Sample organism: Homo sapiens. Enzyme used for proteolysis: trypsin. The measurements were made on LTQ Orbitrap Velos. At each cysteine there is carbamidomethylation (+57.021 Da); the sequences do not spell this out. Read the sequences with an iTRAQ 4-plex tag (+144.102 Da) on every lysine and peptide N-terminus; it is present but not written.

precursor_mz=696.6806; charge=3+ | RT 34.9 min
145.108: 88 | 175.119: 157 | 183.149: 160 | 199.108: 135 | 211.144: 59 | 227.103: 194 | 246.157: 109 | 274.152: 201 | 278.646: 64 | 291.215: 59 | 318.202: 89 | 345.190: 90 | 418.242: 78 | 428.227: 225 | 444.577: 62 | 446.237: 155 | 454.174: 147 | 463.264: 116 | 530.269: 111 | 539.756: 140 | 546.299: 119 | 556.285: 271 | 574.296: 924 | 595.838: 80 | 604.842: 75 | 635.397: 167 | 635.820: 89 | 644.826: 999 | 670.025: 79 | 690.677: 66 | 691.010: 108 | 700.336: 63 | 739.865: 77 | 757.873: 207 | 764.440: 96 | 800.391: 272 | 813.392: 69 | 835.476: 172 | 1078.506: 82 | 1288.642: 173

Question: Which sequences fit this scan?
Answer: EATQPEPIY(ph)AESTKR
Reliability: 99%

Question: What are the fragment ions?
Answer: y1 175.12, y4 635.40, y4++ 318.20, y5 764.44, y6 835.48, y6++ 418.24, y7 1078.51, y7++ 539.76, y9 1288.64, y9++ 644.83, y11++ 757.87, b1 274.15, b2 345.19, b3 446.24, b4 574.30, b6 800.39, y9-H2O++ 635.82, y10-H2O++ 700.34, y12-NH3++ 813.39, b3-H2O 428.23, b4-H2O 556.29, a1 246.16, a4 546.30, prec-H2O+++ 690.68, prec-NH3+++ 691.01, internal PI-CO 183.15, internal PE-CO 199.11, internal PI 211.14, internal PE 227.10, internal PIY(ph) 454.17, cleaved tag 145.11

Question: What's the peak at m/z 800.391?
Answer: mz=800.391; ion=b6; description=the first 6 residues (EATQPE), charge 1+

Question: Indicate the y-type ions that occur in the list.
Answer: y1, y4, y5, y6, y7, y9 and y11.

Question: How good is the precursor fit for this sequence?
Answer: Compared with the calculated m/z (696.6799), the error amounts to +0.9 ppm.

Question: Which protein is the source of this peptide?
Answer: Inactive tyrosine-protein kinase PRAG1 (PRAG1, Q86YV5), residues 405 to 419.